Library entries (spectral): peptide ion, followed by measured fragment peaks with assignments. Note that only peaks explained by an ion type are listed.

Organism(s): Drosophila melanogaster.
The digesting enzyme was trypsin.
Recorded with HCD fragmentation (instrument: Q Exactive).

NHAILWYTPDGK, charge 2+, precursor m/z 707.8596
mz 110.071 intens 175 immonium H
mz 129.102 intens 228 y1-H2O
mz 136.075 intens 999 immonium Y
mz 147.112 intens 151 y1
mz 186.123 intens 123 y2-H2O
mz 204.134 intens 210 y2
mz 235.082 intens 216 b2-NH3
mz 237.122 intens 280 int YT-CO
mz 252.108 intens 373 b2
mz 265.117 intens 290 int YT
mz 301.150 intens 103 y3-H2O
mz 306.117 intens 93 b3-NH3
mz 323.145 intens 296 b3
mz 416.212 intens 367 y4
mz 436.229 intens 142 b4
mz 517.260 intens 129 y5
mz 549.313 intens 101 b5
mz 866.404 intens 80 y7
How sure: firm

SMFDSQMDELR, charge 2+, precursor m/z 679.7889
mz 101.072 intens 104 immonium Q
mz 104.053 intens 92 immonium M
mz 120.081 intens 997 immonium F
mz 175.119 intens 290 y1
mz 191.085 intens 999 a2
mz 216.098 intens 85 int SQ
mz 219.080 intens 498 b2
mz 235.108 intens 134 int FD-CO
mz 263.103 intens 199 int FD
mz 288.203 intens 286 y2
mz 417.246 intens 261 y3
mz 532.273 intens 189 y4
mz 663.314 intens 336 y5
mz 774.345 intens 66 y6-NH3
mz 791.372 intens 173 y6
mz 878.404 intens 652 y7
mz 993.431 intens 527 y8
mz 1140.500 intens 518 y9
How sure: firm